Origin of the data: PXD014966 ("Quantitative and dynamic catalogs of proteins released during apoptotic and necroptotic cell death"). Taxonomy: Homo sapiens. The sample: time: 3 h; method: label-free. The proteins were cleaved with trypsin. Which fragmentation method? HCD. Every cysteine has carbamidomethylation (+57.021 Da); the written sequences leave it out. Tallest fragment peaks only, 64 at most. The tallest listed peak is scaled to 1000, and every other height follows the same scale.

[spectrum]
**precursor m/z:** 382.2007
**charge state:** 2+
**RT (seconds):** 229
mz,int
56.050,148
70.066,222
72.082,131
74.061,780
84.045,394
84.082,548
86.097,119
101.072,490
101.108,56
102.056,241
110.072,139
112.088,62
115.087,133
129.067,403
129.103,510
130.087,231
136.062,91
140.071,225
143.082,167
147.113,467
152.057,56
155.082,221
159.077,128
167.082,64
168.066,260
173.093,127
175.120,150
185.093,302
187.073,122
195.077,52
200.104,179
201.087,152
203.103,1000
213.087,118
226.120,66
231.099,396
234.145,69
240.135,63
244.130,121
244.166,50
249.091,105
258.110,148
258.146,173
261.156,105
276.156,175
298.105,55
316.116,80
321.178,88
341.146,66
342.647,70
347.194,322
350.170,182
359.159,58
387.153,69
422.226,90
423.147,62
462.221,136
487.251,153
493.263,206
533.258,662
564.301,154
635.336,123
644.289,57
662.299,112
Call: GAAAATSSK - 99%
Elemental formula: C30H54N10O13
Monoisotopic mass: 762.3872 Da
Error: -0.4 ppm
Bonds covered: 7 of 8
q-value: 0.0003
From protein: Leydig cell tumor 10 kDa protein homolog (C19orf53, Q9UNZ5)
Position in protein: 88-96
Taxon: Homo sapiens
Precursor neutral mass: 762.387 Da
Peak assignments:
74.06: Imm-T
84.08: Imm-K-NH3
101.07: a2+
101.11: Imm-K
129.07: b2+
129.10: y1-H2O+
130.09: y1-NH3+
147.11: y1+
200.10: b3+
203.10: y4-NH3++
226.12: int. AAT-H2O
234.15: y2+
244.13: int. AAT
321.18: y3+
422.23: y4+
493.26: y5+
564.30: y6+
635.34: y7+
Probably co-isolated: TEADAEK (2+), giving b2+ 231.10, y2+ 276.16, y3+ 347.19, y4+ 462.22, y5+ 533.26, y6+ 662.30